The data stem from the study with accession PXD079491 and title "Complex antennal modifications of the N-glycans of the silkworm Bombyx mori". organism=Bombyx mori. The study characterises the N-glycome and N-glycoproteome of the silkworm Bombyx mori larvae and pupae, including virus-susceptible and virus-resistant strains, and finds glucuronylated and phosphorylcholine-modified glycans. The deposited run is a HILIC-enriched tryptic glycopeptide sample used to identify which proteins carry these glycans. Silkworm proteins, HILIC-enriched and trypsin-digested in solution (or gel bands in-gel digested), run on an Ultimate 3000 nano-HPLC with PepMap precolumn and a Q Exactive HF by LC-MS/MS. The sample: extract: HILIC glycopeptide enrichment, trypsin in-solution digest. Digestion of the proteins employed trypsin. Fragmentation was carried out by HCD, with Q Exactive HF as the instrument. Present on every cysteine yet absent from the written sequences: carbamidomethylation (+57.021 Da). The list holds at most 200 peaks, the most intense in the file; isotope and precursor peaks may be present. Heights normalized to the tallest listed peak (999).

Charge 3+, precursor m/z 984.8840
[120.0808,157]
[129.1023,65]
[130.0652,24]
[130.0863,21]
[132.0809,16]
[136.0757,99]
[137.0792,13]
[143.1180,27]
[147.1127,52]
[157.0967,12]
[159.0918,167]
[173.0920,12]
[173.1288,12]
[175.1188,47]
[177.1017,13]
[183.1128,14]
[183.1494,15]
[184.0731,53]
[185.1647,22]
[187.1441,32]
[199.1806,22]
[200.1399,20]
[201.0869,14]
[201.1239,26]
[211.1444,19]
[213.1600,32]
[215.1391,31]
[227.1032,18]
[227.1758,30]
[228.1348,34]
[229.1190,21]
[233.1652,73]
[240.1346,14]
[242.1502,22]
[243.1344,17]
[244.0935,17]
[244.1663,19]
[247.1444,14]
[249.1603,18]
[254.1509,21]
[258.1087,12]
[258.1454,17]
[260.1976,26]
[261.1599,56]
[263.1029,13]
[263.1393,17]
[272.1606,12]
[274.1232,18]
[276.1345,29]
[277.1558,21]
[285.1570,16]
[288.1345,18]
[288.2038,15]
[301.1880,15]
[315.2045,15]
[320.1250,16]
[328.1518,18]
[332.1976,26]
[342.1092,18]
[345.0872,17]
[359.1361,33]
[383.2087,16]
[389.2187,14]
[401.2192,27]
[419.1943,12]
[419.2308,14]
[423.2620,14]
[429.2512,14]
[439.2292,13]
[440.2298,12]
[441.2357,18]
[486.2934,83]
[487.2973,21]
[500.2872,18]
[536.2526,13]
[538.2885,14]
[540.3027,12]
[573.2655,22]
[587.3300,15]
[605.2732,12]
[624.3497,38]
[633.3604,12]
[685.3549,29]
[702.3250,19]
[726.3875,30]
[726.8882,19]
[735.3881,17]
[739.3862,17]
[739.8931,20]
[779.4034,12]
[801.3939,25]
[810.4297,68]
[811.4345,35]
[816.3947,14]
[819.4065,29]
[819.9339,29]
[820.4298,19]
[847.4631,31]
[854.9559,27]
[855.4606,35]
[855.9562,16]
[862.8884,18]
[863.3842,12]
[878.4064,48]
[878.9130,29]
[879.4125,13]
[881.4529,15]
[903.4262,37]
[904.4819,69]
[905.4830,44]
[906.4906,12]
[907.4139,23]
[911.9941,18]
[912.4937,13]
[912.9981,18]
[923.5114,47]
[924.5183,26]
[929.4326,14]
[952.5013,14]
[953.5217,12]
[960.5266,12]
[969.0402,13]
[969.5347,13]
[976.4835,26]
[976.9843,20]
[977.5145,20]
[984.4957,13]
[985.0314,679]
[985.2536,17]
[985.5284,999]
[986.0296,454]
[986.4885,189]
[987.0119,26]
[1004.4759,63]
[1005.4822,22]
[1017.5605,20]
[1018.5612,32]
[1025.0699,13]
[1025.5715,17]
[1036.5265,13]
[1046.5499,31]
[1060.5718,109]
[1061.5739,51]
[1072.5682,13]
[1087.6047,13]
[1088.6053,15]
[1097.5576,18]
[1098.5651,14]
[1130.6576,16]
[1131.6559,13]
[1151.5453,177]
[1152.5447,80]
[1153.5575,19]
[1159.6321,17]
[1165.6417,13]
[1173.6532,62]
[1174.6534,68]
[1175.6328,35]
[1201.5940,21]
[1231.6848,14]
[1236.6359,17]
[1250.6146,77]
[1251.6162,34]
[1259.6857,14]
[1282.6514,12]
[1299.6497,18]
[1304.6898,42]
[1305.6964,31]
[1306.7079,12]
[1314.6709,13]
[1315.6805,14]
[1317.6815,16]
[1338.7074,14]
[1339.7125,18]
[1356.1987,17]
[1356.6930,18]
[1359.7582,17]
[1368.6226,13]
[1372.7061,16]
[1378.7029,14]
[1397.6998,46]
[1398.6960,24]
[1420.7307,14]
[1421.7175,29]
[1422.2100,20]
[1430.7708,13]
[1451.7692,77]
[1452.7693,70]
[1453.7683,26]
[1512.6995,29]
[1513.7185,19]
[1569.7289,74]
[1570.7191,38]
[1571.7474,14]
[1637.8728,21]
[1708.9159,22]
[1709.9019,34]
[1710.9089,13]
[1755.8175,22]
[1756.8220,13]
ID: LNAKPGFFGSLVYTVVELLGDVFPEIK (confidence 90%)
PTMs: none
Elemental formula: C142H218N30O38
Theoretical neutral mass: 2951.6048 Da
Precursor mass error: +8.6 ppm
Explained intensity: 13%
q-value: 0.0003
Neutral mass: 2951.630 Da
Stretches of unproven order: L1-N2, A3-V12, Y13-V16, D21-V22, P24-E25
Fragment ions:
imm. F: 120.0808
y1-H2O: 129.1023
y1-NH3: 130.0863
imm. Y: 136.0757
imm. Y M+1: 137.0792
y1: 147.1127
a2: 200.1399
b2: 228.1348
b5-NH3++: 254.1509
y2: 260.1976
y4: 486.2934
y4 M+1: 487.2973
y5: 633.3604
b14-NH3++: 739.8931
y7: 847.4631
y8: 904.4819
y8 M+1: 905.4830
y8 M+2: 906.4906
b17++: 911.9941
b17++ M+1: 912.4937
b17++ M+2: 912.9981
y9: 1017.5605
b19++: 1025.0699
b19++ M+1: 1025.5715
y10: 1130.6576
y10 M+1: 1131.6559
b12: 1231.6848
y11: 1259.6857
b25-NH3++: 1338.7074